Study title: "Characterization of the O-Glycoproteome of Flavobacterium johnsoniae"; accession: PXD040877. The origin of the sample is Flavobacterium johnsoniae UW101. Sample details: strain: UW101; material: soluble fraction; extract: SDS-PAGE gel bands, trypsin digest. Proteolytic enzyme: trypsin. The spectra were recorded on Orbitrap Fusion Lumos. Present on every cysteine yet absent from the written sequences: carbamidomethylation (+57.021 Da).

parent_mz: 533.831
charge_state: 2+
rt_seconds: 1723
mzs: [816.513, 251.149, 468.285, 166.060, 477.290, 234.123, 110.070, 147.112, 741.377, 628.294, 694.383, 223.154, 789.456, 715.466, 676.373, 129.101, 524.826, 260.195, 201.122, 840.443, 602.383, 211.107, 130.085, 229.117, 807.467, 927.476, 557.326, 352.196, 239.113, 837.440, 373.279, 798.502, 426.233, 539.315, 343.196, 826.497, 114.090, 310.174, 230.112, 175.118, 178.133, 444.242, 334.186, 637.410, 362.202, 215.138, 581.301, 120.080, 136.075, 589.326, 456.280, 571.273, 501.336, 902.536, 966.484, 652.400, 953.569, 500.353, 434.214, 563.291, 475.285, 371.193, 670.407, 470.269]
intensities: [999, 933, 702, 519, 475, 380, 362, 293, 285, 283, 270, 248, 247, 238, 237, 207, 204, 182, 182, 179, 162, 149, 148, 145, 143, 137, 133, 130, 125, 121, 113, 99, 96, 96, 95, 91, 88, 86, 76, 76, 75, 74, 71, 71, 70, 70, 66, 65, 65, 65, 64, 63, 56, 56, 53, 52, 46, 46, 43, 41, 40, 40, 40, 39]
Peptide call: IHTLTQLLK
Conf.: 99%
Other possibilities: none in contention
Modified residues: none; Elemental formula: C49H87N13O13; Calculated monoisotopic mass: 1065.6546 Da; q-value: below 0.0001; Species: Flavobacterium johnsoniae
Interpreted peaks:
- 147.112: y1
- 260.195: y2
- 373.279: y3
- 501.336: y4
- 602.383: y5
- 715.466: y6
- 816.513: y7
- 953.569: y8
- 477.290: y8²⁺
- 251.149: b2
- 352.196: b3
- 694.383: b6
- 807.467: b7
- 129.101: y1-H2O
- 130.085: y1-NH3
- 798.502: y7-H2O
- 468.285: y8-H2O²⁺
- 334.186: b3-H2O
- 676.373: b6-H2O
- 789.456: b7-H2O
- 902.536: b8-H2O
- 223.154: a2
- 524.826: prec-H2O²⁺
- 215.138: int(TL)
- 230.112: int(TQ)
- 239.113: int(HT)
- 343.196: int(LTQ)
- 444.242: int(TLTQ)
- 456.280: int(LTQL)
- 110.070: imm H
Apparently also in the isolation window: VETFNLGTGK, 2+, precursor 533.28. Ions: b2 229.117, y4 362.202, y5 475.285, y6 589.326, y8 837.440, y9 966.484